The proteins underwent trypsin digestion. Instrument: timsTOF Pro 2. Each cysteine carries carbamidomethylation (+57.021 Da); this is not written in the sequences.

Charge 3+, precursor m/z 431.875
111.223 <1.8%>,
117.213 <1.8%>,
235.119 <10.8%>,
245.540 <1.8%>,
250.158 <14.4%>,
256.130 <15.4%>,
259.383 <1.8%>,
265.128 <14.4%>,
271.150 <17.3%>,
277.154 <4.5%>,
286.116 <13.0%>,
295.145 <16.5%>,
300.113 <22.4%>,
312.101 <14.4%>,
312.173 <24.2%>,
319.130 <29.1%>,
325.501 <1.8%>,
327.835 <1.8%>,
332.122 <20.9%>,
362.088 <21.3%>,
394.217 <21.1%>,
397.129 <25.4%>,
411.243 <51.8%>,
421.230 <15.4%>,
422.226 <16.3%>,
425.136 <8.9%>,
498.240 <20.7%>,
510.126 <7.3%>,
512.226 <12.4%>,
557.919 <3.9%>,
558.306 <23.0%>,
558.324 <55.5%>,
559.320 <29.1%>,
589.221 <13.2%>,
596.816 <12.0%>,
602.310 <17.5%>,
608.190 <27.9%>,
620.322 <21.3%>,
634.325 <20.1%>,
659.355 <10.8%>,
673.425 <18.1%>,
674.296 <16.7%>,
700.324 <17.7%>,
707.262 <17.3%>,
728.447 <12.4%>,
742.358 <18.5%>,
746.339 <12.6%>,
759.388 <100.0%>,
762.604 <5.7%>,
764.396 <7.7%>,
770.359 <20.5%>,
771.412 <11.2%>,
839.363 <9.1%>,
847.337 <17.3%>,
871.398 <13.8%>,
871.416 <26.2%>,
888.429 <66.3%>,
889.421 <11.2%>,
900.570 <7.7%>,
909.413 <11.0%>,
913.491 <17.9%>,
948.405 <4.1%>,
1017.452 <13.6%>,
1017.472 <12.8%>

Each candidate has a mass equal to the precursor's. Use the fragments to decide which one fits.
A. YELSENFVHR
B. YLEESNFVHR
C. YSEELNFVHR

B
How many b and y ions does each candidate match? 4 for A, 6 for B and 3 for C.

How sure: 0.99
Peak identities: y4-NH3++ 271.150; b2+ 277.154; y2+ 312.173; y3-NH3+ 394.217; y3+ 411.243; y6-NH3+ 742.358; y6+ 759.388; y7-NH3+ 871.398; y7+ 888.429; y8+ 1017.472